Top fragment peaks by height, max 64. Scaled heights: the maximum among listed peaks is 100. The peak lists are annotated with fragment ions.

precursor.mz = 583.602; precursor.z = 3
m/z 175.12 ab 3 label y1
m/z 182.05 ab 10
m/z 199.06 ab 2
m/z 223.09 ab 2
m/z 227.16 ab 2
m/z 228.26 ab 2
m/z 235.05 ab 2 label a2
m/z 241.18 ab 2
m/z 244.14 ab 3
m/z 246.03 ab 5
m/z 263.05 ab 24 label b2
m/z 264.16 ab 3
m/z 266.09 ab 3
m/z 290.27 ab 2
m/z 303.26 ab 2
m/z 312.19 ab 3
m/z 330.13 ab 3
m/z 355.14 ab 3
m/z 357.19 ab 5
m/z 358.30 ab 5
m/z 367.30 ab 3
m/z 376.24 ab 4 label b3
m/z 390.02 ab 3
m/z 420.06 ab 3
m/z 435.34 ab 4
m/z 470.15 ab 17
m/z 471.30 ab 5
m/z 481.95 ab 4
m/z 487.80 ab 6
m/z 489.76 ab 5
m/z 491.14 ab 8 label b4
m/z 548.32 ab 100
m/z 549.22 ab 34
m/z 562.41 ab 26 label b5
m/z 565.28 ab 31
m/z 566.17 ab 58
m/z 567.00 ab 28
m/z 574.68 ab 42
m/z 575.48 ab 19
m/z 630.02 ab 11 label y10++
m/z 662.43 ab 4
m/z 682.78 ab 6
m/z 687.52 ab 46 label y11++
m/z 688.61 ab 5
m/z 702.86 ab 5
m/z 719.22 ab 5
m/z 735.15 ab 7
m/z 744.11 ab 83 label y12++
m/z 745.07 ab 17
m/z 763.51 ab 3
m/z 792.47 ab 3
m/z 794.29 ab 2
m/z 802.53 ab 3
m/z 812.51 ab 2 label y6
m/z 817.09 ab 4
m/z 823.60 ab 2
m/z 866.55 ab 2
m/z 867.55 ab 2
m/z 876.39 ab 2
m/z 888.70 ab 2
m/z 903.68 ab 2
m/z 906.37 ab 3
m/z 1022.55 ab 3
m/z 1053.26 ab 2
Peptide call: DM(ox)IDAVFEQDSH(cam)LR
Estimated confidence: tentative
Other candidates: DM(ox)IDAVFEQD(cam)SHLR [speculative]
The doubt is over which residue is modified.

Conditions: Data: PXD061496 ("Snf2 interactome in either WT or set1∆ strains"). This sample is of Saccharomyces cerevisiae origin. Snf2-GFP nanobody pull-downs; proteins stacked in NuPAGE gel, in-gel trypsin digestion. The protease here was trypsin. MS used: Orbitrap Fusion. MS2 resolution: low (0.5 m/z tolerance).